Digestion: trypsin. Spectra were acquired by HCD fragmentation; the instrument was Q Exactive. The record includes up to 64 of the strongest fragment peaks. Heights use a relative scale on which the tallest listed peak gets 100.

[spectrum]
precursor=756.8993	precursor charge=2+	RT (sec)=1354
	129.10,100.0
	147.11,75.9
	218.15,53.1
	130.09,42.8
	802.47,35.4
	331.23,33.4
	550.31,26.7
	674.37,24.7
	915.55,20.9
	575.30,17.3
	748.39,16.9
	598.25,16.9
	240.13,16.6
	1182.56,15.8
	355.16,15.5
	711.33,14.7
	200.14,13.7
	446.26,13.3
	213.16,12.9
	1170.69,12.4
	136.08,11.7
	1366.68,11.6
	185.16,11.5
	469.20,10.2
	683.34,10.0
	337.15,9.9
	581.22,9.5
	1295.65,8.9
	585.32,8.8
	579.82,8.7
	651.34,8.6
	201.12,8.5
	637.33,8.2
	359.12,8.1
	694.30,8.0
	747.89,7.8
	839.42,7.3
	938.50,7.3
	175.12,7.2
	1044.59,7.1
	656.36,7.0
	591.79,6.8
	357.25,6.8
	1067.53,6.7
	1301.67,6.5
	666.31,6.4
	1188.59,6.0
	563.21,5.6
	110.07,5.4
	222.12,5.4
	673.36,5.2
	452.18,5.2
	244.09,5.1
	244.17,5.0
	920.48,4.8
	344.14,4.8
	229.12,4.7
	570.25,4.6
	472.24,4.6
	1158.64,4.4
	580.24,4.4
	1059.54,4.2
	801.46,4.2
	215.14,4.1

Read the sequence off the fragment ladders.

A precursor at m/z 756.8993 with charge 2+ means a neutral mass of 1511.784 Da.

y ions, from the C-terminus, starting at water plus a proton (19.018):
y1 147.11: +128.09 = K
y2 218.15: +71.04 = A
y3 331.23: +113.08 = L/I
y4 446.26: +115.03 = D
y5 575.30: +129.04 = E
y6 674.37: +99.07 = V
y7 802.47: +128.10 = K
y8 915.55: +113.08 = L/I
y9 1044.59: +129.04 = E
y10 1158.64: +114.05 = N
Going from the last y ion to the whole peptide (MH+): 354.15 = a gap of unknown composition

Beginning at a proton (1.007), read the b ions from the N-terminus:
b ion 240.13: +239.12 = a gap of unknown composition
b ion 355.16: +115.03 = D
b ion 469.20: +114.04 = N
b ion 598.25: +129.05 = E
b ion 711.33: +113.08 = L/I
b ion 839.42: +128.09 = K
b ion 938.50: +99.08 = V
b ion 1067.53: +129.03 = E
b ion 1182.56: +115.03 = D
b ion 1295.65: +113.09 = L/I
b ion 1366.68: +71.03 = A
Step from the last b ion to MH+ less water: 128.10 = K

These steps get as far as <gap 239.12>DNELKVEDLAK, leaving the gaps open. Leu and Ile weigh the same, so both are written L.

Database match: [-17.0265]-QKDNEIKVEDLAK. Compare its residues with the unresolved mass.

- [-17.0265]-QK: calculated 239.127, observed 239.12
Its calculated mass is 1511.783 Da, and the precursor gives 1511.784.

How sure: near certain, 99%
Marked peaks:
y1-H2O 129.10
y1-NH3 130.09
y1 147.11
y2-H2O 200.14
y2-NH3 201.12
y2 218.15
b2-H2O 222.12
int VE 229.12
b2 240.13
int NE 244.09
y3 331.23
b3-H2O 337.15
int VED 344.14
b3 355.16
int DNE 359.12
y4 446.26
b4-NH3 452.18
b4 469.20
int KVED 472.24
a5 570.25
y5 575.30
y10^2 579.82
b5-H2O 580.24
b5-NH3 581.22
b10^2 591.79
b5 598.25
y11^2 637.33
y6-H2O 656.36
y6 674.37
a6 683.34
b6-NH3 694.30
b6 711.33
parent-H2O^2 747.89
parent-NH3^2 748.39
y7 802.47
b7 839.42
y8 915.55
b8-H2O 920.48
b8 938.50
y9 1044.59
b9 1067.53
y10 1158.64
b10 1182.56
b11 1295.65
b12 1366.68
Likely co-fragmented peptide: VIIEEEKEALANR, 2+, precursor 757.41. Ions: y1 175.12, b2 213.16, y6 673.36, y7 801.46, y9 1059.54, y10 1188.59, y11 1301.67